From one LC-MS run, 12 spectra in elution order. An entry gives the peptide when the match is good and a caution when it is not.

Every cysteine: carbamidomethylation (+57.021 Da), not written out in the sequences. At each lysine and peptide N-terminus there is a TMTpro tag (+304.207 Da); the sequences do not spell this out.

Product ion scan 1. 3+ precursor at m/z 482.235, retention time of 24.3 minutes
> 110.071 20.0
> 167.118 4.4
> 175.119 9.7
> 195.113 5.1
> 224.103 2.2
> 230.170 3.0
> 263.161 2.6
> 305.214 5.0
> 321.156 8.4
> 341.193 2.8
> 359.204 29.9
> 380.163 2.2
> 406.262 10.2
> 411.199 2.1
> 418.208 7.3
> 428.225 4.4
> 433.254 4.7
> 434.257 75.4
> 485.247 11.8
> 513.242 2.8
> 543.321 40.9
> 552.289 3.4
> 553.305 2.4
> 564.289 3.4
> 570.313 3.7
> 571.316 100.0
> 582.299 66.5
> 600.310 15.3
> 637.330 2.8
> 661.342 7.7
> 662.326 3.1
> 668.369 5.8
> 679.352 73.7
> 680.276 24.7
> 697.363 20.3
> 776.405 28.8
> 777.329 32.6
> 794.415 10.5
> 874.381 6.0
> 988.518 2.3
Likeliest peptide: EHPPPGS[Phospho]PSR
Confidence in the match: near certain
PTMs: phosphorylation on S7
Species: Mus musculus
Residues the ladder does not order: P5-S7, P8-S9
Assignments: 110.071 (Imm-H) | 167.118 (internal PP-28) | 175.119 (y1) | 195.113 (internal PP) | 305.214 (intact tag) | 341.193 (y3-18) | 359.204 (y3) | 380.163 (y7-18^2) | 406.262 (a1) | 428.225 (y4-98) | 434.257 (b1) | 485.247 (y5-98) | 543.321 (a2) | 553.305 (b2-18) | 571.316 (b2) | 582.299 (y6-98) | 668.369 (b3) | 679.352 (y7-98) | 680.276 (y6) | 776.405 (y8-98) | 777.329 (y7) | 874.381 (y8) | 988.518 (b7-98)

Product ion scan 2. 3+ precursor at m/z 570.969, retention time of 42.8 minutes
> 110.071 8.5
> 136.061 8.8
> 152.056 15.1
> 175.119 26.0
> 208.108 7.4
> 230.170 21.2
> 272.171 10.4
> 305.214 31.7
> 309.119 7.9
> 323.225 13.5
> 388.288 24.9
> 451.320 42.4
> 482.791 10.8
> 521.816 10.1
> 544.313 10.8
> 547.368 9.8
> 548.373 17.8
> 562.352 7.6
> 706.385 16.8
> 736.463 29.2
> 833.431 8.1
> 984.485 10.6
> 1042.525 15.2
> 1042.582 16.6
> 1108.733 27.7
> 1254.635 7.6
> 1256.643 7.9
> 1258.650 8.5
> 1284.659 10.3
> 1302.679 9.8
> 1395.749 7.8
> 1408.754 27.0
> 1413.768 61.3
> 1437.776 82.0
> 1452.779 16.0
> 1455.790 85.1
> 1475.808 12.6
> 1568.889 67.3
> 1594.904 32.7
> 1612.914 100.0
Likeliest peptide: S[Phospho]STSIDKER
Confidence in the match: long shot
Could also be: SS[Phospho]TSIDKER (long shot); SSTS[Phospho]IDKER (long shot); SST[Phospho]SIDKER (long shot)
The peaks do not settle the modification site.
Species: Mus musculus
Assignments, assuming the first: 175.119 (y1) | 305.214 (intact tag) | 482.791 (y5^2) | 736.463 (y3)

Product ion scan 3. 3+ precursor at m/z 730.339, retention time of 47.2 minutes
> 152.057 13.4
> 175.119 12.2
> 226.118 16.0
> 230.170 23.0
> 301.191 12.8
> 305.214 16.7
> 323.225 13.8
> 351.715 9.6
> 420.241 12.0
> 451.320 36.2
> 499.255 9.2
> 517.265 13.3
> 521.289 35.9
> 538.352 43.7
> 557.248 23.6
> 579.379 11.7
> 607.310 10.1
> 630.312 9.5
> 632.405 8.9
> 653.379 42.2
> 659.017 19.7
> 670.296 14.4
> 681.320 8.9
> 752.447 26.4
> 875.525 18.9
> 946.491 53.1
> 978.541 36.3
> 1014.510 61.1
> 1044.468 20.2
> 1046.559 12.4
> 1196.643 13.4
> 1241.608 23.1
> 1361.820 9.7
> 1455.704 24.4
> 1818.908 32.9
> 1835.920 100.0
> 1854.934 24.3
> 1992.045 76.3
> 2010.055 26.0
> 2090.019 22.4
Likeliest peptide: RAS[Phospho]TEDS[Phospho]PEVDSK
Confidence in the match: very likely
PTMs: phosphorylation on S3 and phosphorylation on S7
Species: Mus musculus
Residues the ladder does not order: R1-D6, P8-E9
Assignments: 301.191 (b3-98^2) | 305.214 (intact tag) | 351.715 (b4-98^2) | 451.320 (y1) | 538.352 (y2) | 557.248 (b7-98^2) | 653.379 (y3) | 670.296 (b9-98^2) | 752.447 (y4) | 946.491 (b6-98) | 978.541 (y6) | 1044.468 (b6)

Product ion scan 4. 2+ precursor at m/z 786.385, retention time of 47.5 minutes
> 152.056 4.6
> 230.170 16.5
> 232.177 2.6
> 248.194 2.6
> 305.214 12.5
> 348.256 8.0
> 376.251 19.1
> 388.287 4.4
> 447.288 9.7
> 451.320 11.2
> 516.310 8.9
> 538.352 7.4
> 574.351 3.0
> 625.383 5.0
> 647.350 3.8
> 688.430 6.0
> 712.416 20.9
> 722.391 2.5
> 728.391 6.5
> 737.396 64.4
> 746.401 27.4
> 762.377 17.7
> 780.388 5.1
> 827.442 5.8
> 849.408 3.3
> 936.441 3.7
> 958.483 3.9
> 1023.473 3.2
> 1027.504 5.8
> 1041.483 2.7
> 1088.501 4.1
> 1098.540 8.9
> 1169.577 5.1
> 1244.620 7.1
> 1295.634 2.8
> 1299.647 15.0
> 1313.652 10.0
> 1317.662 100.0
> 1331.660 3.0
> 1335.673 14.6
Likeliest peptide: AAS[Phospho]MDSSSK
Confidence in the match: near certain
PTMs: phosphorylation on S3
Species: Mus musculus
Residues the ladder does not order: none
Assignments: 305.214 (intact tag) | 348.256 (a1) | 376.251 (b1) | 447.288 (b2) | 451.320 (y1) | 516.310 (b3-98) | 538.352 (y2) | 625.383 (y3) | 647.350 (b4-98) | 712.416 (y4) | 737.396 (p-98^2) | 762.377 (b5-98) | 827.442 (y5) | 849.408 (b6-98) | 936.441 (b7-98) | 958.483 (y6) | 1023.473 (b8-98) | 1027.504 (y7-98) | 1098.540 (y8-98)

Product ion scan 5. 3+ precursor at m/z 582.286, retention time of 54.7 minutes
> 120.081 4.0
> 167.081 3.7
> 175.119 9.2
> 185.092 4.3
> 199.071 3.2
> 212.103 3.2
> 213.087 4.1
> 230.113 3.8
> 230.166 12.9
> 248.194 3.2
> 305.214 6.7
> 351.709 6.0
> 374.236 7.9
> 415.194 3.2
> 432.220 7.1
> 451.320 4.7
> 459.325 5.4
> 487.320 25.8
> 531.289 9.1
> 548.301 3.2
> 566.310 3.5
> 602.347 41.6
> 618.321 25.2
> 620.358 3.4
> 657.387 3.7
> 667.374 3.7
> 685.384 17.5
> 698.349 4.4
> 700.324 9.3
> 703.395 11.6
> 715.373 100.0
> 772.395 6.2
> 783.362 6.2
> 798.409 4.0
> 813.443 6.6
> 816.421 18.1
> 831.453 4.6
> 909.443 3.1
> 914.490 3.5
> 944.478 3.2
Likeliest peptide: S[Phospho]IDTQTPSVQER
Confidence in the match: near certain
PTMs: phosphorylation on S1
Species: Mus musculus
Residues the ladder does not order: S1-D3, Q10-E11
Assignments: 167.081 (internal PS-18) | 175.119 (y1) | 185.092 (internal PS) | 212.103 (internal TQ-18) | 230.113 (internal TQ) | 305.214 (intact tag) | 415.194 (y3-17) | 432.220 (y3) | 487.320 (b2-98) | 531.289 (y4) | 602.347 (b3-98) | 618.321 (y5) | 698.349 (y6-17) | 700.324 (b3) | 703.395 (b4-98) | 715.373 (y6) | 783.362 (b4-18) | 798.409 (y7-18) | 816.421 (y7) | 831.453 (b5-98) | 944.478 (y8)

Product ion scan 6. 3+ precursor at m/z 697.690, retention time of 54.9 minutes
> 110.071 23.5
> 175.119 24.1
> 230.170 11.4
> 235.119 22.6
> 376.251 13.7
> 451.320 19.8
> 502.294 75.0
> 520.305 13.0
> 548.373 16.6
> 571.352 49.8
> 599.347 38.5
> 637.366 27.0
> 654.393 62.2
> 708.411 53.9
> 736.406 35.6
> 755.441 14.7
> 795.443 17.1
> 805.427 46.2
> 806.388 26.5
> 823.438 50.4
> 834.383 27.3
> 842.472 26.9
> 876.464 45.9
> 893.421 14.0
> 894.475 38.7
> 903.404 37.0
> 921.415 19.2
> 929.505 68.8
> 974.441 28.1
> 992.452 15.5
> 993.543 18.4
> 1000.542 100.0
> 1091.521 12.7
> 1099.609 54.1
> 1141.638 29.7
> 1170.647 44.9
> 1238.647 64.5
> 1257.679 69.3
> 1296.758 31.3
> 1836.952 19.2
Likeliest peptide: AGS[Phospho]PHSAVASSTPPSVVR
Confidence in the match: near certain
PTMs: phosphorylation on S3
Residues the ladder does not order: G2-H5, P13-V17
Assignments: 110.071 (Imm-H) | 175.119 (y1) | 235.119 (internal PH) | 376.251 (b1) | 502.294 (b3-98) | 599.347 (b4-98) | 637.366 (y6-17) | 654.393 (y6) | 736.406 (b5-98) | 755.441 (y7) | 806.388 (a5) | 823.438 (b6-98) | 834.383 (b5) | 842.472 (y8) | 893.421 (a6) | 894.475 (b7-98) | 903.404 (b6-18) | 921.415 (b6) | 929.505 (y9) | 974.441 (b7-18) | 992.452 (b7) | 993.543 (b8-98) | 1000.542 (y10) | 1091.521 (b8) | 1099.609 (y11) | 1170.647 (y12) | 1238.647 (b11-98) | 1257.679 (y13)

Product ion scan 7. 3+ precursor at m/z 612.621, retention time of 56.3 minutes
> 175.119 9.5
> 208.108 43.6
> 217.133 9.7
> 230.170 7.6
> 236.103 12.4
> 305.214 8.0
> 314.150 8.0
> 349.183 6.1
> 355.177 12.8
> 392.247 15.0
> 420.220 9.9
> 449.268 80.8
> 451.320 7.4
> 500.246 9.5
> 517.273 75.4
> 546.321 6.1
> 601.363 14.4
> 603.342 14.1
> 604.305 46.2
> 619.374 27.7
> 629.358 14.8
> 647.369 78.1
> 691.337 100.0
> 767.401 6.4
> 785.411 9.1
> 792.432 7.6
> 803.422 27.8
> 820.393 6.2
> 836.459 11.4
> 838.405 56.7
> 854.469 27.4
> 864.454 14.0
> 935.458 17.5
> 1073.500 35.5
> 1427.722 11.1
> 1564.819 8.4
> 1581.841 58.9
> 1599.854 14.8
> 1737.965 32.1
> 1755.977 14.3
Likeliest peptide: SGPTSS[Phospho]PFSSPASSR
Confidence in the match: likely
Could also be: SGPTS[Phospho]SPFSSPASSR (long shot)
The peaks do not settle the modification site.
Assignments, assuming the first: 175.119 (y1) | 305.214 (intact tag) | 349.183 (y3) | 392.247 (b1) | 420.220 (y4) | 449.268 (b2) | 500.246 (y5-17) | 517.273 (y5) | 546.321 (b3) | 604.305 (y6) | 619.374 (a4) | 629.358 (b4-18) | 647.369 (b4) | 691.337 (y7) | 803.422 (b6-98) | 820.393 (y8-18) | 838.405 (y8) | 935.458 (y9)

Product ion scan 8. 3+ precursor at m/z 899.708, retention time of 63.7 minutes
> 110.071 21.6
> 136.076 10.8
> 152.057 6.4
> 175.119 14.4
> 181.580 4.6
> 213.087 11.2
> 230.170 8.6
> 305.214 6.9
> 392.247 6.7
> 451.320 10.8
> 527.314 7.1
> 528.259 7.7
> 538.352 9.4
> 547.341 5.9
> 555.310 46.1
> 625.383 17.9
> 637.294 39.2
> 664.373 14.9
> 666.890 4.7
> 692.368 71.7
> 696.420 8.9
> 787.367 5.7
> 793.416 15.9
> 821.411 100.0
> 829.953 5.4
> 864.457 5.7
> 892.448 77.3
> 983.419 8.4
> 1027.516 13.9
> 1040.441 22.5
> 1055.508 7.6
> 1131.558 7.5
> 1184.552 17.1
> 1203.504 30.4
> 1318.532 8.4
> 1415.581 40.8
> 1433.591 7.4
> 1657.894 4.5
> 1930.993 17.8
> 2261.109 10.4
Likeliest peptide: SYHEAYEPDYGGGYS[Phospho]PSYDR
Confidence in the match: near certain
PTMs: phosphorylation on S15
Species: Mus musculus
Residues the ladder does not order: P8-S15, P16-D19
Assignments: 110.071 (Imm-H) | 136.076 (Imm-Y) | 175.119 (y1) | 213.087 (internal PD) | 305.214 (intact tag) | 392.247 (b1) | 527.314 (a2) | 528.259 (b6^2) | 555.310 (b2) | 637.294 (y5) | 664.373 (a3) | 692.368 (b3) | 793.416 (a4) | 821.411 (b4) | 864.457 (a5) | 892.448 (b5) | 983.419 (y9-98) | 1027.516 (a6) | 1040.441 (y10-98) | 1055.508 (b6) | 1184.552 (b7) | 1203.504 (y11-98) | 1318.532 (y12-98) | 1415.581 (y13-98)

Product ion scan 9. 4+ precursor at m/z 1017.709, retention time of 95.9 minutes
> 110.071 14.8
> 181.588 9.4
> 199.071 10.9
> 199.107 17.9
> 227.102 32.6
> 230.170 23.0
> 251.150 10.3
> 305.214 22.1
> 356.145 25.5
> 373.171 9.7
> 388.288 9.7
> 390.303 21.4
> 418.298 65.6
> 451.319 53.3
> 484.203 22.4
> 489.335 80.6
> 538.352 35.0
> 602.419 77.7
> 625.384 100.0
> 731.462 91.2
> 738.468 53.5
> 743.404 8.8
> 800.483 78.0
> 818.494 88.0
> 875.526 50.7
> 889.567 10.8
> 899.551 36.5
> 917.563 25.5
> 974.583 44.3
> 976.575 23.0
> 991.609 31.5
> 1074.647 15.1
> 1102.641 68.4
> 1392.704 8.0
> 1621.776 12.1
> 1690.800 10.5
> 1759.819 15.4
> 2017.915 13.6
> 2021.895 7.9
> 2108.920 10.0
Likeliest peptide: IALESVGQPEEQM[Oxidation]ESGNCS[Phospho]GGDDDWTHLSSK
Confidence in the match: very likely
Could also be: IALESVGQPEEQM[Oxidation]ES[Phospho]GNCSGGDDDWTHLSSK (long shot)
The peaks do not settle the modification site.
PTMs: oxidation on M13 and phosphorylation on S19
Species: Mus musculus
Residues the ladder does not order: P9-S19, G20-D22, D23-W25
Assignments, assuming the first: 110.071 (Imm-H) | 199.107 (internal PE-28) | 227.102 (internal PE) | 251.150 (internal HL) | 305.214 (intact tag) | 356.145 (internal PEE) | 373.171 (internal ESVG) | 390.303 (a1) | 418.298 (b1) | 451.319 (y1) | 484.203 (internal QPEE) | 489.335 (b2) | 538.352 (y2) | 602.419 (b3) | 625.384 (y3) | 731.462 (b4) | 738.468 (y4) | 800.483 (b5-18) | 818.494 (b5) | 875.526 (y5) | 889.567 (a6) | 899.551 (b6-18) | 917.563 (b6) | 974.583 (b7) | 976.575 (y6) | 1074.647 (a8) | 1102.641 (b8) | 1392.704 (y9) | 1621.776 (y12) | 1690.800 (y13-98) | 2021.895 (y16-98) | 2108.920 (y17-98)

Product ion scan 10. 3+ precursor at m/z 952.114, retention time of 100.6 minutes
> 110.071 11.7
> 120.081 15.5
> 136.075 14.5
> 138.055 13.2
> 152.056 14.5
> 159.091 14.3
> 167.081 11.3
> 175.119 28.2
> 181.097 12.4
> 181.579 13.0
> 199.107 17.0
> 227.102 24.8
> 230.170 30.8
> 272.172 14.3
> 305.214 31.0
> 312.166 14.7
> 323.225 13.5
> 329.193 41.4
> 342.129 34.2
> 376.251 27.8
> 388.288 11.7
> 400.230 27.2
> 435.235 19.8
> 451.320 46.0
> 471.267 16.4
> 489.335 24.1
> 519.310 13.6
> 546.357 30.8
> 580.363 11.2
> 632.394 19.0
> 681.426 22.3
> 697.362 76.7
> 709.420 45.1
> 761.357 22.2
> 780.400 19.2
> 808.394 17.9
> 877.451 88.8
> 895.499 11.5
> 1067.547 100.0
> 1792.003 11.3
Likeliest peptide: ALGYWGDPEDTQELPT[Phospho]PEAAPGR
Confidence in the match: near certain
PTMs: phosphorylation on T16
Species: Mus musculus
Residues the ladder does not order: G6-D7, P8-T16, P17-E18, P21-G22
Assignments: 136.075 (Imm-Y) | 159.091 (Imm-W) | 175.119 (y1) | 199.107 (internal PE-28) | 227.102 (internal PE) | 305.214 (intact tag) | 312.166 (y3-17) | 329.193 (y3) | 342.129 (internal DPE) | 376.251 (b1) | 400.230 (y4) | 471.267 (y5) | 489.335 (b2) | 546.357 (b3) | 681.426 (a4) | 697.362 (y7) | 709.420 (b4) | 780.400 (y8-98) | 877.451 (y9-98) | 895.499 (b5) | 1067.547 (b7)

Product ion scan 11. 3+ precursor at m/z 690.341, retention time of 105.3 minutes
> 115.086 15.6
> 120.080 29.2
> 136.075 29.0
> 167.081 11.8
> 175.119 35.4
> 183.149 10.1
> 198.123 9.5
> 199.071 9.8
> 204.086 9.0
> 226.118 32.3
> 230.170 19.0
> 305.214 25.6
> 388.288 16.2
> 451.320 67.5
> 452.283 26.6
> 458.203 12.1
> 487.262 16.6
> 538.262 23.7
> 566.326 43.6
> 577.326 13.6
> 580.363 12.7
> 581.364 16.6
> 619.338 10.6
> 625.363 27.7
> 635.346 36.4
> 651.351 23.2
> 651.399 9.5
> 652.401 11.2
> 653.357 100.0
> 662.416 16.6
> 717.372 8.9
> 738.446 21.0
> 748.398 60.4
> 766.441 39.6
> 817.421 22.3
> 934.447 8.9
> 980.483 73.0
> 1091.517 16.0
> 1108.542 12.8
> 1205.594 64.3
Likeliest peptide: FNSLPQYS[Phospho]PITFDR
Confidence in the match: near certain
PTMs: phosphorylation on S8
Species: Mus musculus
Residues the ladder does not order: P5-Y7, T11-D13
Assignments: 120.080 (Imm-F) | 136.075 (Imm-Y) | 175.119 (y1) | 198.123 (internal PQ-28) | 226.118 (internal PQ) | 305.214 (intact tag) | 452.283 (b1) | 458.203 (y7^2) | 538.262 (y4) | 566.326 (b2) | 625.363 (a3) | 635.346 (b3-18) | 651.351 (y5) | 653.357 (b3) | 738.446 (a4) | 748.398 (y6) | 766.441 (b4) | 817.421 (y7-98) | 980.483 (y8-98) | 1108.542 (y9-98) | 1205.594 (y10-98)

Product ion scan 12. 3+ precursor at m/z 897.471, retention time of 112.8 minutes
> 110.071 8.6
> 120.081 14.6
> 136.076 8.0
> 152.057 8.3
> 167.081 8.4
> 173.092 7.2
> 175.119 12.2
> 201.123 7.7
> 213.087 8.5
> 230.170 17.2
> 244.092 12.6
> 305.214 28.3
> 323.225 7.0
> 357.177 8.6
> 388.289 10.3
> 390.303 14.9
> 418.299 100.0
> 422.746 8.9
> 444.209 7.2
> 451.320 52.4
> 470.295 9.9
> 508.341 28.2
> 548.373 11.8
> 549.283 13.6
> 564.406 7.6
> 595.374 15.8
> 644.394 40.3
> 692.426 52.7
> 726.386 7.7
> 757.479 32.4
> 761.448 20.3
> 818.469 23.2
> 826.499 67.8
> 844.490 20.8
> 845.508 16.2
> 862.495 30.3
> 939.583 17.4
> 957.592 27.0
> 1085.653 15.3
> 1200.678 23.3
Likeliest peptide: IPEISIQDMTAQVTS[Phospho]PSGK
Confidence in the match: near certain
PTMs: phosphorylation on S15
Species: Mus musculus
Residues the ladder does not order: P2-E3, S5-I6, M9-S15
Assignments: 173.092 (internal TA) | 201.123 (internal IS) | 244.092 (internal QD) | 305.214 (intact tag) | 357.177 (internal IQD) | 390.303 (a1) | 418.299 (b1) | 444.209 (internal SIQD) | 451.320 (y1) | 508.341 (y2) | 595.374 (y3) | 644.394 (b3) | 692.426 (y4) | 757.479 (b4) | 761.448 (y5-98) | 826.499 (b5-18) | 862.495 (y6-98) | 939.583 (b6-18) | 957.592 (b6) | 1085.653 (b7) | 1200.678 (b8)

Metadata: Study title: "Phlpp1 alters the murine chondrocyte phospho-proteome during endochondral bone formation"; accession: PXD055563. Sample from Mus musculus. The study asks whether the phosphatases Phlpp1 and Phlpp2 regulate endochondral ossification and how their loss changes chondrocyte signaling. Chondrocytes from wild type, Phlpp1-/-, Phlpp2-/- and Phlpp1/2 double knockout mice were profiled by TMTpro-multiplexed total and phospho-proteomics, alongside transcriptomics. Sample details: material: chondrocytes; extract: phosphopeptide enriched (Fe-NTA); fraction: 05. The digest was prepared with trypsin. The spectra were recorded on Orbitrap Fusion Lumos.